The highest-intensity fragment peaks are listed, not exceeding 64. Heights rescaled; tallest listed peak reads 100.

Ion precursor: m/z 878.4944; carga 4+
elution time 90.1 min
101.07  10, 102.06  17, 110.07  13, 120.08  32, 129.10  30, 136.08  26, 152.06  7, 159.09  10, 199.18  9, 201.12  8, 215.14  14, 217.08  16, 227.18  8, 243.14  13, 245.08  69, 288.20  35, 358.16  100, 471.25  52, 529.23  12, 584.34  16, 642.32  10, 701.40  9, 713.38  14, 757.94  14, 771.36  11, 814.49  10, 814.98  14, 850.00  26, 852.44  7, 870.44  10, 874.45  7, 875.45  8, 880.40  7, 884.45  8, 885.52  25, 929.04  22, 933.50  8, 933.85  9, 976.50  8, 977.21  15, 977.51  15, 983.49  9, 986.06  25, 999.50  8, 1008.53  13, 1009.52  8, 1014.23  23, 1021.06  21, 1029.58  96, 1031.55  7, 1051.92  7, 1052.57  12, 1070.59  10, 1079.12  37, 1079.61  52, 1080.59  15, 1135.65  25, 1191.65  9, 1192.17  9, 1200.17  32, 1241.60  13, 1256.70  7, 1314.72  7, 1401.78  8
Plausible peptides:
1. DELILEGNDIELVSNSAALIQQATTVKNKDIR: 90%
Precursor mass error: +25.8 ppm; Matched intensity: 68%; Backbone bonds with an ion: 19 of 31; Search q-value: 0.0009; Source protein: Large ribosomal subunit protein uL6 (RPL9, P32969); Position in protein: 142-173; Neutral mass: 3509.948 Da; Residues whose order the peaks leave open: D1-E2, G7-N8, Q21-D30, I31-R32
Peak annotations:
101.07  imm(Q)
102.06  imm(E)
199.18  int LI-28
201.12  int TV
215.14  int EL-28
217.08  a2
227.18  int LI
243.14  int EL
245.08  b2
288.20  y2
358.16  b3
471.25  b4
584.34  b5
701.40  y12^2
713.38  b6
757.94  y13^2
814.49  y14^2
850.00  y15^2
884.45  b8
885.52  y16^2
929.04  y17^2
933.50  y26^3
986.06  y18^2
1014.23  y28^3
1021.06  y19-17^2
1029.58  y19^2
1051.92  y29^3
1070.59  y20-17^2
1079.12  y20^2
1135.65  y21^2
1191.65  y22-17^2
1200.17  y22^2
1241.60  b11
1256.70  y23^2
1401.78  y12

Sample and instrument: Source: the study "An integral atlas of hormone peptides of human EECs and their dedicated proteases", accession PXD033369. Material from Homo sapiens was analysed. Sample details: genotype: PCSK1 knockout. Protein cleavage by trypsin. The experiment used Orbitrap Exploris 480 as its mass spectrometer.